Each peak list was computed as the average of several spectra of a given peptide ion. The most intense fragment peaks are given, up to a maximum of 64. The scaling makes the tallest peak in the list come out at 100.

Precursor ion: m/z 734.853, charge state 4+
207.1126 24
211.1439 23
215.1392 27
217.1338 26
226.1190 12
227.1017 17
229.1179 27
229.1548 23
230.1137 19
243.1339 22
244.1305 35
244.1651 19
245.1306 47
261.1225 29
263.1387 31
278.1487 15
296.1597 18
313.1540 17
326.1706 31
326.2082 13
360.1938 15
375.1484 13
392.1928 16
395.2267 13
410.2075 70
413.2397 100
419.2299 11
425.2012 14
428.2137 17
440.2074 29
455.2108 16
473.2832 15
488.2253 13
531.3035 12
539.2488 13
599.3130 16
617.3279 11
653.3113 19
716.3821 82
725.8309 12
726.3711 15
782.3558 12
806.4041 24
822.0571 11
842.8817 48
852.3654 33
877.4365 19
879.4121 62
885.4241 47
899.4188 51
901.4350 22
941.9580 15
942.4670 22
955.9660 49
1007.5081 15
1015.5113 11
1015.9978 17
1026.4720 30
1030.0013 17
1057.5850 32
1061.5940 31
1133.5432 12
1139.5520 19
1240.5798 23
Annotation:
y3 +YDK	425.2012
y5 +ID	653.3113
y6 +E	782.3558
y7 +P	879.4121
y7²⁺	440.2074
y8 +F	1026.4720
y9 +I	1139.5520
y23³⁺	901.4350
b15²⁺	842.8817
b16²⁺ +I	899.4188
b17²⁺ +I	955.9660
y2-H2O	244.1305
b20-H2O²⁺	1133.5432
a2	207.1126
internal PEID	455.2108
ID: SFDGRGNYSMGVREQIIFPEIDYDK
Assignment confidence: 0.90
Elemental formula: C130H194N34O42S; Calculated mass: 2935.3811 Da; Matched intensity: 27%; Bond coverage: 8 of 24; From protein: Large ribosomal subunit protein uL5 (rplE, P62399); Position in protein: 121-145

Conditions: The sample under study is from Escherichia coli. These are HCD spectra.